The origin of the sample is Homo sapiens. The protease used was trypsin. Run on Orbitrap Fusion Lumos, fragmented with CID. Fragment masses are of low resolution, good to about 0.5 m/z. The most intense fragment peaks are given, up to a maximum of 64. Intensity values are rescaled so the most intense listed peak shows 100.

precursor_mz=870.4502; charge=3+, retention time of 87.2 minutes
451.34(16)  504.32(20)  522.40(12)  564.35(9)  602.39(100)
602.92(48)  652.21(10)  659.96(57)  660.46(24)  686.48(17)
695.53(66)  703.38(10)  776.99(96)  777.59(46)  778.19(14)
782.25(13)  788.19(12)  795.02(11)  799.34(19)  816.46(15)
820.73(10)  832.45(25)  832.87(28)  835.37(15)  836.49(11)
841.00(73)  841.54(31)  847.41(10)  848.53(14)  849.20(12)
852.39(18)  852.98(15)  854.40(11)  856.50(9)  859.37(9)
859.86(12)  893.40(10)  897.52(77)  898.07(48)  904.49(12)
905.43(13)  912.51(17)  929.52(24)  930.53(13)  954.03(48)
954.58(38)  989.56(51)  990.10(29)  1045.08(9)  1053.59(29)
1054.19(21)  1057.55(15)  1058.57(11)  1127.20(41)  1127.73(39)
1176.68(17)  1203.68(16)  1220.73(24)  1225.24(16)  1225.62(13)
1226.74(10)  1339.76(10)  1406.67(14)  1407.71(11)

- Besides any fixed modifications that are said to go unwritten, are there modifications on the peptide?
  Yes: a TMTpro tag on K20.

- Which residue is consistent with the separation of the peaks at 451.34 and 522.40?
  gap=71.06; residue=alanine (A); residue mass=71.04

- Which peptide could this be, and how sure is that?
  NNQFQALLQYADPVNAHYAK[+304.2071]
Reliability: 99%

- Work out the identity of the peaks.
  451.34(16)[y1]  504.32(20)[b4]  522.40(12)[y2]  564.35(9)[?]  602.39(100)[?]
602.92(48)[?]  652.21(10)[?]  659.96(57)[?]  660.46(24)[?]  686.48(17)[?]
695.53(66)[y10²⁺]  703.38(10)[b6]  776.99(96)[y11²⁺]  777.59(46)[?]  778.19(14)[?]
782.25(13)[?]  788.19(12)[?]  795.02(11)[?]  799.34(19)[?]  816.46(15)[b7]
820.73(10)[?]  832.45(25)[?]  832.87(28)[?]  835.37(15)[?]  836.49(11)[?]
841.00(73)[y12²⁺]  841.54(31)[?]  847.41(10)[?]  848.53(14)[?]  849.20(12)[?]
852.39(18)[?]  852.98(15)[?]  854.40(11)[?]  856.50(9)[?]  859.37(9)[b15²⁺]
859.86(12)[?]  893.40(10)[y5]  897.52(77)[y13²⁺]  898.07(48)[?]  904.49(12)[?]
905.43(13)[?]  912.51(17)[b8-NH3]  929.52(24)[b8]  930.53(13)[b8 isotope]  954.03(48)[y14²⁺]
954.58(38)[?]  989.56(51)[y15²⁺ or y6-H2O]  990.10(29)[?]  1045.08(9)[?]  1053.59(29)[y16²⁺]
1054.19(21)[?]  1057.55(15)[b9]  1058.57(11)[b9 isotope]  1127.20(41)[y17²⁺]  1127.73(39)[?]
1176.68(17)[?]  1203.68(16)[y8]  1220.73(24)[b10]  1225.24(16)[?]  1225.62(13)[?]
1226.74(10)[?]  1339.76(10)[?]  1406.67(14)[b12]  1407.71(11)[b12 isotope]

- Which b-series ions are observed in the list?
  b4, b6, b7, b8, b9, b10, b12 and b15.

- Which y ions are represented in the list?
  y1, y2, y5, y8, y10, y11, y12, y13, y14, y16 and y17.

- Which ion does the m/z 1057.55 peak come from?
  m/z 1057.55 is b9: the first 9 residues (NNQFQALLQ), charge 1+.